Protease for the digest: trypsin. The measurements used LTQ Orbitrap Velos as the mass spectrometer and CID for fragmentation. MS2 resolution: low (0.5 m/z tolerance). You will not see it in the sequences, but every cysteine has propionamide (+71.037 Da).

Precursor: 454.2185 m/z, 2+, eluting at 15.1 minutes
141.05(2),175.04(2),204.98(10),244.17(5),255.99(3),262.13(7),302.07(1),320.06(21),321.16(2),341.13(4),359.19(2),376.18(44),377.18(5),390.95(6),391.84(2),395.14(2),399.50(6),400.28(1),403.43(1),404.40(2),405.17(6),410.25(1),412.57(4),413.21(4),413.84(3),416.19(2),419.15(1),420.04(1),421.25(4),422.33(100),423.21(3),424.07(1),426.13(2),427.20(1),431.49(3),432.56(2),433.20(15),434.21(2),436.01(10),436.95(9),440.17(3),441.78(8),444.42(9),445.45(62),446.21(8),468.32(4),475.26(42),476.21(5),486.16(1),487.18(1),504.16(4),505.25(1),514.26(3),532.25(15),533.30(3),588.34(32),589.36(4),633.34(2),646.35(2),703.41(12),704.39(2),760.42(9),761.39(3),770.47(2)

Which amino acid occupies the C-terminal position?
Arginine (R).

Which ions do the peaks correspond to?
y2 +SR at 262.13; y3 +N at 376.18; y4 +V at 475.26; y5 +L at 588.34; y6 +D at 703.41; y7 +G at 760.42; b2 +M(ox)G at 204.98; b3 +D at 320.06; b4 +L at 433.20; b5 +V at 532.25; b6 +N at 646.35; y2-H2O at 244.17; b5-H2O at 514.26; a4 at 405.17; prec-H2O 2+ at 445.45; y3 isotope at 377.18; b4 isotope at 434.21; y4 isotope at 476.21; b5 isotope at 533.30; y5 isotope at 589.36; y6 isotope at 704.39; y7 isotope at 761.39

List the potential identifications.
M(ox)GDLVNSR (near certain)

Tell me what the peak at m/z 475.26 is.
The peak at m/z 475.26 comes from y4, that is, the last 4 residues (VNSR), charge 1+.